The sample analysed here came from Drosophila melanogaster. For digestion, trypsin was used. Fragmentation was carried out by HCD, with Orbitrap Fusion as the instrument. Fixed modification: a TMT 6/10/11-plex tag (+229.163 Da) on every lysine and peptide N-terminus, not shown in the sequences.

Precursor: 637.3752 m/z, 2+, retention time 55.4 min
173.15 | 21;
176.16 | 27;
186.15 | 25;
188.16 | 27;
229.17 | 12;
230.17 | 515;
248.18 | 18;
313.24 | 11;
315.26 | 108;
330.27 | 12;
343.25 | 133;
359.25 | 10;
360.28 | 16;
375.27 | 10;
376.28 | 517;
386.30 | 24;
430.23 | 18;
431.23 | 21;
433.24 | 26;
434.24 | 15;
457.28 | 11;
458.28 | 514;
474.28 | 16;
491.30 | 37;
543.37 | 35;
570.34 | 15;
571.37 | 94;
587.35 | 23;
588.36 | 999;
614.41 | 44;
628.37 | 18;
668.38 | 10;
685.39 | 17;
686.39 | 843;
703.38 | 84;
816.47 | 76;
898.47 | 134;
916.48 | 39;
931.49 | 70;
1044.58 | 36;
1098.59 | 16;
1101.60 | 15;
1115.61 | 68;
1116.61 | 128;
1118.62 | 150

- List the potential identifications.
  {"LDIDPDK": "probable, 85%", "LDLDPDK": "unlikely, 15%"}

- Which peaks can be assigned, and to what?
  - 376.28: y1+
- 491.30: y2+
- 588.36: y3+
- 703.38: y4+
- 816.47: y5+
- 931.49: y6+
- 343.25: b1+
- 458.28: b2+
- 571.37: b3+
- 686.39: b4+
- 898.47: b6+
- 359.25: y1-NH3+
- 474.28: y2-NH3+
- 570.34: y3-H2O+
- 668.38: b4-H2O+
- 315.26: a1+
- 543.37: a3+
- 628.37: p-H2O++
- 230.17: intact tag

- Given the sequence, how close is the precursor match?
  Using the theoretical m/z of 637.3738, one obtains an error of +2.1 ppm.